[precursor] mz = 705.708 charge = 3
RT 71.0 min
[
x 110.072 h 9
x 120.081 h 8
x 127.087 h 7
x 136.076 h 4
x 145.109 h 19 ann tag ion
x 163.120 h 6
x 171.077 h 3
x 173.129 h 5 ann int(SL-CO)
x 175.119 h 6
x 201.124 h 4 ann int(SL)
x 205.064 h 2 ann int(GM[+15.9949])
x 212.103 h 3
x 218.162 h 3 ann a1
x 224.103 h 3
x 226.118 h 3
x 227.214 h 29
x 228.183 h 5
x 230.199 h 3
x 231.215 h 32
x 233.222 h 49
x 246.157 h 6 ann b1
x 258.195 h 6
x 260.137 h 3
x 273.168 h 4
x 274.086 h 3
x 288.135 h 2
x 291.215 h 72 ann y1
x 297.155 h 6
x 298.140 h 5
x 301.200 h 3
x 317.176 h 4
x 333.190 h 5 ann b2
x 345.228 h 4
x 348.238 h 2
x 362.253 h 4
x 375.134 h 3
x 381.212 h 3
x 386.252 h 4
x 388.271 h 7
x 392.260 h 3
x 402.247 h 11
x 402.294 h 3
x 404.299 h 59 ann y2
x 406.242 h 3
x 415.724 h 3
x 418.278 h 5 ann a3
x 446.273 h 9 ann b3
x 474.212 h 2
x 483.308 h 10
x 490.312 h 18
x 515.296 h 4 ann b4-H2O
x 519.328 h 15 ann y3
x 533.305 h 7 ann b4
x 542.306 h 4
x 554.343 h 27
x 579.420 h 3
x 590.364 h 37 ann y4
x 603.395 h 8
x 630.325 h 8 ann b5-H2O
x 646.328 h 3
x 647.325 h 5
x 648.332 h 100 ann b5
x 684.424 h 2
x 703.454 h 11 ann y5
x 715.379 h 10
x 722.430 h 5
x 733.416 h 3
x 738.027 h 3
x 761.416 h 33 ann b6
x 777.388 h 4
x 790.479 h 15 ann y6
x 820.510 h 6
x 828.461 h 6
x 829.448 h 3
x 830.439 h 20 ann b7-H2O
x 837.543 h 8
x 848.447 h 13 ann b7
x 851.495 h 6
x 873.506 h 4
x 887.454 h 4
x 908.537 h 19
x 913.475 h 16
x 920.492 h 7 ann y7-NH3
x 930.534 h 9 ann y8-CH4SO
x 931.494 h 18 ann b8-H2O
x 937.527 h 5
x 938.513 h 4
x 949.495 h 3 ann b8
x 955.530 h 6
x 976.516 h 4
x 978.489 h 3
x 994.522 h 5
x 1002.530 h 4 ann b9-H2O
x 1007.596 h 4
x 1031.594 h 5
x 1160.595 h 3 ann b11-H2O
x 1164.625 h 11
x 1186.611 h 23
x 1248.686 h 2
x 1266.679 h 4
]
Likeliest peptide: [+144.1021]-TSLSDISTATGM[+15.9949]SIADIK[+144.1021]
Probability correct: 0.99
Mods: an iTRAQ 4-plex tag on the N-terminus, oxidation on M12 and an iTRAQ 4-plex tag on K18
Elemental formula: C83[13C]6H155N21[15N]2O33S
Measured neutral mass: 2114.102 Da

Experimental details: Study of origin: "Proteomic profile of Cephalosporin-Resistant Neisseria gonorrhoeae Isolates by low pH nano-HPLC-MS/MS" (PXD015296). This sample is of Neisseria gonorrhoeae origin. Sample details: material: cells; medium: GC agar; time: 20 h growth; extract: whole-cell lysate, tryptic peptides; itraq channels: reference strain ATCC 49226 (114) and three cephalosporin-resistant clinical isolates (115, 116, 117). For digestion, trypsin was used. The data come from Q Exactive.